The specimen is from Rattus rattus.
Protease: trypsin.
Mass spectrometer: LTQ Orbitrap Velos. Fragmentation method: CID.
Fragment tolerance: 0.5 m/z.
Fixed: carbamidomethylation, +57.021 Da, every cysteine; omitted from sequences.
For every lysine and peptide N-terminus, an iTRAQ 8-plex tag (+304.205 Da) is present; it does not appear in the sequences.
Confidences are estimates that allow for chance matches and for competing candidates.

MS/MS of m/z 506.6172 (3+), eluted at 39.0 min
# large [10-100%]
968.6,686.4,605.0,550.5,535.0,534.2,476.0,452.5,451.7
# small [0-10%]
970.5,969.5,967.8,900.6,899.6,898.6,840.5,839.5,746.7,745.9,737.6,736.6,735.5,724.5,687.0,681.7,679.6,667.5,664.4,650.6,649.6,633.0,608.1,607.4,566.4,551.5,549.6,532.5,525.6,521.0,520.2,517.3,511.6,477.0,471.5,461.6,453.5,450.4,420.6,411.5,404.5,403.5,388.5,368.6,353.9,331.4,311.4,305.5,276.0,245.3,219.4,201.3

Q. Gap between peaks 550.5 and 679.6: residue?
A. The separation is 129.1, consistent with glutamate (E) at residue mass 129.0.

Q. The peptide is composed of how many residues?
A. Peptide length = 8 residues.

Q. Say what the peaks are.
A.
550.5: y2
276.0: y2(2+)
679.6: y3
566.4: b2
667.5: b3
724.5: b4
839.5: b5
968.6: b6
476.0: b6-H2O(2+)
534.2: y7(2+) or b7(2+)
840.5: b5 iso1
969.5: b6 iso1

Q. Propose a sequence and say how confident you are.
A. {"FNTGDEVK": "near certain, 99%"}

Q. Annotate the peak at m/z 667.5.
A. mz=667.5; ion=b3; description=the first 3 residues (FNT), charge 1+

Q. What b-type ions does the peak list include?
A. b2, b3, b4, b5 and b6.

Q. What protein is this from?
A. Protein RRP5 homolog (Pdcd11, D3ZNI3, Rattus norvegicus), residues 497 to 504 (other genes whose proteins hold it: 1).